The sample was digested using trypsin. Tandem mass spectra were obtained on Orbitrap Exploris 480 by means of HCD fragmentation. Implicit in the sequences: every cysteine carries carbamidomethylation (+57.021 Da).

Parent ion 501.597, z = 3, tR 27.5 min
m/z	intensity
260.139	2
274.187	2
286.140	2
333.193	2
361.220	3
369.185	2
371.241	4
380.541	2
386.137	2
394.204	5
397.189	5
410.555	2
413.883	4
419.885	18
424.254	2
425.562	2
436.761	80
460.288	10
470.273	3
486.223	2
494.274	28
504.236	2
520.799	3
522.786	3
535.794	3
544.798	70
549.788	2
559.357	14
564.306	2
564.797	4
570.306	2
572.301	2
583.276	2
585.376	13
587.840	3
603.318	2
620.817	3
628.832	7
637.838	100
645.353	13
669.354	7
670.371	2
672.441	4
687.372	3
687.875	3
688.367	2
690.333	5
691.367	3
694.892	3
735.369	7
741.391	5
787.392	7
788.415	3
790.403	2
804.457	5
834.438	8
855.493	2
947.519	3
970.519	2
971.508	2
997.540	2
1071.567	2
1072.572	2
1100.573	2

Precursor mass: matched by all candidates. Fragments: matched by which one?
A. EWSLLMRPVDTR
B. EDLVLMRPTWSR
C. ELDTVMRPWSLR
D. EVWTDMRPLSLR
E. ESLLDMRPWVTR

The peptide is EVWTDMRPLSLR (D). Number of matched b and y ions: 2 for A, 2 for B, 2 for C, 7 for D and 1 for E.

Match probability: 99%
Ions assigned: 585.376 [y(5)]; 371.241 [y(6)^2]; 436.761 [y(7)^2]; 494.274 [y(8)^2]; 544.798 [y(9)^2]; 637.838 [y(10)^2]; 425.562 [y(10)^3]; 687.372 [y(11)^2]; 855.493 [y(7)-NH3]; 970.519 [y(8)-NH3]; 1071.567 [y(9)-NH3]; 535.794 [y(9)-H2O^2]; 628.832 [y(10)-H2O^2]; 397.189 [b(3)-H2O]; 687.875 [y(11)^2+i]; 1072.572 [y(9)-NH3+i]